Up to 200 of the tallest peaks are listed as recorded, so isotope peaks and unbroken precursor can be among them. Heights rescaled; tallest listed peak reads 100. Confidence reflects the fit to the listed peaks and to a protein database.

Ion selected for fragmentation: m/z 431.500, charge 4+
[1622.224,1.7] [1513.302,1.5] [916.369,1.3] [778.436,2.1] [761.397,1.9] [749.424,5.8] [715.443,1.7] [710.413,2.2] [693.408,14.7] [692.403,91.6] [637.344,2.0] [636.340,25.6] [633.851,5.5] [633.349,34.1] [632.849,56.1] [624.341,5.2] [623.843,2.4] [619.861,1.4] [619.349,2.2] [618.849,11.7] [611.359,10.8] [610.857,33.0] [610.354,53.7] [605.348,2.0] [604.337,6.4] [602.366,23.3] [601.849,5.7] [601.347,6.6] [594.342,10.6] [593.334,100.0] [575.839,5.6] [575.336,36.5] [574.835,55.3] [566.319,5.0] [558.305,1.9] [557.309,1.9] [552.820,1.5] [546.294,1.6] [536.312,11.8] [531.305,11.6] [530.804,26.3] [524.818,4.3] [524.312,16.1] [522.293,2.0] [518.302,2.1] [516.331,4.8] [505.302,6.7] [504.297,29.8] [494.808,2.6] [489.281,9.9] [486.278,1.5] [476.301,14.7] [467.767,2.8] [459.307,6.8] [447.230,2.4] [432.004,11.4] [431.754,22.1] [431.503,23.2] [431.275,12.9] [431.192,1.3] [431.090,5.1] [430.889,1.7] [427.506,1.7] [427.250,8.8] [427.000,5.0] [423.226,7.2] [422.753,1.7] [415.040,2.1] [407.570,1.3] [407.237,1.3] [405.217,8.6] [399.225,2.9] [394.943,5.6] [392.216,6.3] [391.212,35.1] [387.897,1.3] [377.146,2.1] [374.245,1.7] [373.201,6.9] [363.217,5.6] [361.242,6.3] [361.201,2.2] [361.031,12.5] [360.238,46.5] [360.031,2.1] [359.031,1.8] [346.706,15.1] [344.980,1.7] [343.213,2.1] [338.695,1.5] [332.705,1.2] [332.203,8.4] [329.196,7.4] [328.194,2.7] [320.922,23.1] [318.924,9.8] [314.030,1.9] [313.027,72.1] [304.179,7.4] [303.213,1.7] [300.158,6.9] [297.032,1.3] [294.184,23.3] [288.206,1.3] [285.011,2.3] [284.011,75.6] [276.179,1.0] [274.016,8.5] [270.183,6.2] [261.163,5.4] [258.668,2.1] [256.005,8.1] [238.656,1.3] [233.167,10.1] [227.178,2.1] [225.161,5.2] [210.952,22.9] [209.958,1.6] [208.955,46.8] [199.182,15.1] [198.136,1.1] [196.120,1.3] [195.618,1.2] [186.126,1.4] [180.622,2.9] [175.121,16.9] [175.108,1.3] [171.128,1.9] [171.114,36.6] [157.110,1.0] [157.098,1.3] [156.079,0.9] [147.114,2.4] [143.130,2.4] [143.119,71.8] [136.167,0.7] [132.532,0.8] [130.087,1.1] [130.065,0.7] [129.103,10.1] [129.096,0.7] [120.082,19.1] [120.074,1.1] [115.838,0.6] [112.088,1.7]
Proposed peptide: RFSIATLRDFGVGKR (probable, 90%)
PTMs: none; Calculated mass: 1721.9689 Da; Explained intensity: 43%; Backbone bonds with an ion: 12 of 14; Protein: Cytochrome P450 2A6 (CYP2A6, P11509); Location: 129-143; Species: Homo sapiens; Residues the ladder does not order: R1-F2, R8-D9
Annotation: 632.849 is b11++, 574.835 is y10++, 610.354 is y11++, 360.238 is y3, 575.336 is y10++ M+1, 391.212 is b3, 633.349 is b11++ M+1, 610.857 is y11++ M+1, 504.297 is b4, 530.804 is b9++, 431.503 is p++++, 431.754 is p++++ M+1, 120.082 is F immonium, 175.121 is y1, 524.312 is y9++, 476.301 is a4, 531.305 is b9++ M+1, 432.004 is p++++ M+2, 611.359 is y11++ M+2, 427.250 is p-NH3++++, 332.203 is y6++, 304.179 is b2, 373.201 is b3-H2O, 459.307 is y4, 505.302 is b4 M+1, 601.347 is y11-H2O++, 604.337 is b10++, 361.242 is y3 M+1, 392.216 is b3 M+1, 601.849 is y11-H2O++ M+1, 363.217 is a3, 575.839 is y10++ M+2, 633.851 is b11++ M+2, 624.341 is b11-NH3++, 566.319 is y10-NH3++, 427.000 is p-H2O++++, 516.331 is y5, 524.818 is y9++ M+1, 180.622 is y3++, 467.767 is y8++, 623.843 is b11-H2O++, 710.413 is y13++, 258.668 is y5++, 343.213 is y3-NH3, 522.293 is b9-NH3++, 558.305 is b5-NH3, 761.397 is y7-NH3, 112.088 is R-NH3 immonium, 303.213 is y2, 338.695 is b6++, 407.237 is y11+++, 407.570 is y11+++ M+1, 332.705 is y6++ M+1, 157.110 is y1-H2O

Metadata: This one is from Homo sapiens. The sample was digested using trypsin. Ion dissociation was performed by HCD.